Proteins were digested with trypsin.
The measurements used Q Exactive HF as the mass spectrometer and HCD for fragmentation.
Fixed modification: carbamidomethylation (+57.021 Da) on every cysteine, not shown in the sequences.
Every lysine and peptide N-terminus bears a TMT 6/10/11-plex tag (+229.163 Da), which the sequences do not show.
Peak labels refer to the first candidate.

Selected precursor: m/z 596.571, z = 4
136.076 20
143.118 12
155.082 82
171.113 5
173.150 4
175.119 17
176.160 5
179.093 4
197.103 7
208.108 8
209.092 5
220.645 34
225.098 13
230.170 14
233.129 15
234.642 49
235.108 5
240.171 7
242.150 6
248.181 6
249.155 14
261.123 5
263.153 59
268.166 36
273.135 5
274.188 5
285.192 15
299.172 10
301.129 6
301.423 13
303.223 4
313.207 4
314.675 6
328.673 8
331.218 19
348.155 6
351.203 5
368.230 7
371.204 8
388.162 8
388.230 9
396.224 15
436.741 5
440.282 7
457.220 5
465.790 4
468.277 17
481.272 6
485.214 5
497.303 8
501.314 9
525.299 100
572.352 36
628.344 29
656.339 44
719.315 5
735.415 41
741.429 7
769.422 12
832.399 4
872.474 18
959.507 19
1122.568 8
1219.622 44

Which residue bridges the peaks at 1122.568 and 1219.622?
Observed difference: 97.054. Matching residue: proline (P). Residue mass: 97.053.

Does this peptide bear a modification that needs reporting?
No, none to report.

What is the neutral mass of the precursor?
That works out to 2382.255 Da: (m/z − 1.00728) × 4.

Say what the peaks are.
175.119 y1; 274.188 y2; 388.230 y3; 501.314 y4; 572.352 y5; 735.415 y6; 872.474 y7; 436.741 y7^2; 959.507 y8; 1122.568 y9; 1219.622 y10; 331.218 b1; 468.277 b2; 234.642 b2^2; 525.299 b3; 263.153 b3^2; 656.339 b4; 328.673 b4^2; 769.422 b5; 371.204 y3-NH3; 303.223 a1; 440.282 a2; 497.303 a3; 628.344 a4; 741.429 a5; 143.118 internal-GL-CO; 155.082 internal-PG; 171.113 internal-GL; 197.103 internal-SH-CO; 225.098 internal-SH; 233.129 internal-PY-CO; 235.108 internal-YA; 242.150 internal-LQ; 261.123 internal-PY; 268.166 internal-LPG; 273.135 internal-HY-CO; 299.172 internal-GLQ; 301.129 internal-HY; 348.155 internal-PYS; 388.162 internal-YSH; 396.224 internal-PGLQ; 485.214 internal-PYSH; 719.315 internal-PYSHYA; 136.076 immonium Y; 230.170 whole tag

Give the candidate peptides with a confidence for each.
{"THGMLPGLQPYSHYALNVR": "confident"}

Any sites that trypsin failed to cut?
No missed sites.

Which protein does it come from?
Neuronal cell adhesion molecule (Nrcam, Q810U4), residues 905 to 923.